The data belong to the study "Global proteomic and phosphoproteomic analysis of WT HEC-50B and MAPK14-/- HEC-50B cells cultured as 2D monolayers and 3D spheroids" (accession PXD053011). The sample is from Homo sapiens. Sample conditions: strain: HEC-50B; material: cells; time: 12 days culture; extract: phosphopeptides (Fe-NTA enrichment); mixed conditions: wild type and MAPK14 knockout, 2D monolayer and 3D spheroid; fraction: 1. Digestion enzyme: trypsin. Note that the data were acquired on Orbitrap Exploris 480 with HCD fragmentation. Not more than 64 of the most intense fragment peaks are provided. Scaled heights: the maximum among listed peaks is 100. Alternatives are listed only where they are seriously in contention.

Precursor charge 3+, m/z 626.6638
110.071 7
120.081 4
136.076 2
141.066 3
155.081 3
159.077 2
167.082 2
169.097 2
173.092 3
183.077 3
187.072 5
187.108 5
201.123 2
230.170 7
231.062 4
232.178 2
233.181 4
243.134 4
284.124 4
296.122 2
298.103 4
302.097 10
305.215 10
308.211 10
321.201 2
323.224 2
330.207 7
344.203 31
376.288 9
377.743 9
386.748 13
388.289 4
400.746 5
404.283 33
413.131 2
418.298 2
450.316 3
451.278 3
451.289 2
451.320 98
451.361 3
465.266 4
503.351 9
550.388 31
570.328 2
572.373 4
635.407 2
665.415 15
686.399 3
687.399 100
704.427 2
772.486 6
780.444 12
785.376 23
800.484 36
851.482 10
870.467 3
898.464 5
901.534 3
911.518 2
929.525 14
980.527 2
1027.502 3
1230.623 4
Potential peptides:
1) [TMTpro]-VVS[Phospho]DLEADDVK[TMTpro] - high, 99%
Formula: C66[13C]14H135N14[15N]4O30P
Calculated mass: 1876.9680 Da
Bond coverage: 9 of 10
Protein's organism: Homo sapiens
Neutral mass: 1876.970 Da
Matched peaks: 451.320 -> y1 +K[TMTpro]; 550.388 -> y2 +V; 665.415 -> y3 +D; 780.444 -> y4 +D; 851.482 -> y5 +A; 980.527 -> y6 +E; 404.283 -> b1 +[TMTpro]-V; 503.351 -> b2 +V; 785.376 -> b4 +S[Phospho]D; 898.464 -> b5 +L; 1027.502 -> b6 +E; 572.373 -> b3-H3PO4; 687.399 -> b4-H3PO4; 800.484 -> b5-H3PO4; 929.525 -> b6-H3PO4; 1230.623 -> b9-H3PO4; 376.288 -> a1; 870.467 -> a5; 159.077 -> int. AD-CO; 187.072 -> int. AD; 231.062 -> int. DD; 243.134 -> int. LE; 302.097 -> int. ADD; 305.215 -> cleaved tag